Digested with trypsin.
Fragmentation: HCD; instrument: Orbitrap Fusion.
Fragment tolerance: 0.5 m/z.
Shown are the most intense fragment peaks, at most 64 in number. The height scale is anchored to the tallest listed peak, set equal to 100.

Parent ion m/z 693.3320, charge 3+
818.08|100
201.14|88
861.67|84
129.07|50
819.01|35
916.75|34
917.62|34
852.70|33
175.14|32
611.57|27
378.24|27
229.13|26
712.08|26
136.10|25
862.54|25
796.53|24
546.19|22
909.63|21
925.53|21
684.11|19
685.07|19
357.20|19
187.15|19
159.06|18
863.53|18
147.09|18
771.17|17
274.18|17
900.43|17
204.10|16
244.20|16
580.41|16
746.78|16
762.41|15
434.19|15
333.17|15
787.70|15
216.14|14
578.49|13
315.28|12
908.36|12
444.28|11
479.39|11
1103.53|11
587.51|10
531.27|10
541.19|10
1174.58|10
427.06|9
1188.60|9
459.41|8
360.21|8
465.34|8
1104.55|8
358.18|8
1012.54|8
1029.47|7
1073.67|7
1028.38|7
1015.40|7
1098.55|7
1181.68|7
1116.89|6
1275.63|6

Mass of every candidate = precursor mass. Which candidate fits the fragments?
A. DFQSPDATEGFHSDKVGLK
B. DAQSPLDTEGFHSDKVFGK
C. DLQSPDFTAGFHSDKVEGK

DLQSPDFTAGFHSDKVEGK, listed as C.

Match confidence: 0.99
Peaks accounted for: 147.09 y1, 204.10 y2, 333.17 y3, 762.41 y7, 1103.53 y10, 1174.58 y11, 1275.63 y12, 712.08 y13 2+, 818.08 y15 2+, 861.67 y16 2+, 925.53 y17 2+, 229.13 b2, 357.20 b3, 444.28 b4, 541.19 b5, 129.07 y1-H2O, 187.15 y2-NH3, 1028.38 y9-H2O, 1029.47 y9-NH3, 479.39 b9-H2O 2+, 1015.40 b10-NH3, 201.14 a2, 1104.55 y10 M+1